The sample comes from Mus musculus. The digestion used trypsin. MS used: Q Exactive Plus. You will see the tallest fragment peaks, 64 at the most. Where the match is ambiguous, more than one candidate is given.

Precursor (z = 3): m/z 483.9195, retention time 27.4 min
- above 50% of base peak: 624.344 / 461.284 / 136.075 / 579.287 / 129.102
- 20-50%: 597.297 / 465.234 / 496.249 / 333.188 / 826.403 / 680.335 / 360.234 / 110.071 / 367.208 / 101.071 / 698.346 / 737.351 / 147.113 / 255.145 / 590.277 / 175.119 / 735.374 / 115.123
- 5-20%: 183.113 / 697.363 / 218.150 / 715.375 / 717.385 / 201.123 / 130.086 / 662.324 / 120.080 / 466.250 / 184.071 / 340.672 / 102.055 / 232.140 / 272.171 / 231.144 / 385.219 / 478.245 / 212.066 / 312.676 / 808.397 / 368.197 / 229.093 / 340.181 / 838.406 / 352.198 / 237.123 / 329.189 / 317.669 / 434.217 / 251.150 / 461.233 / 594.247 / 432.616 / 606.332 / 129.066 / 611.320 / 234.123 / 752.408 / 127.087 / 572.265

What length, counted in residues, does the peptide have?
It has 12 residues.

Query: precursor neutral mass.
1448.737 Da, which is the difference m/z − 1.00728 multiplied by 3.

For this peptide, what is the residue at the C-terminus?
K, lysine.

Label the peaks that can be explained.
y1 +K	147.113
y3 +GR	360.234
y4 +T	461.284
y4^2+	231.144
y5 +Y	624.344
y5^2+	312.676
y6 +Q	752.408
y10^2+	611.320
b3 +EVR	385.219
b5 +PD	597.297
b6 +T	698.346
b7 +Q	826.403
y1-H2O	129.102
y1-NH3	130.086
y5-H2O	606.332
y6-NH3	735.374
b3-H2O	367.208
b3-NH3	368.197
b5-H2O	579.287
b6-H2O	680.335
b6-H2O^2+	340.672
b7-H2O	808.397
a1	102.055
a2	201.123
prec-NH3^3+	478.245
immonium Q	101.071
immonium Y	136.075

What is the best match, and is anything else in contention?
EVRPDTQYTGRK
P(correct): 99%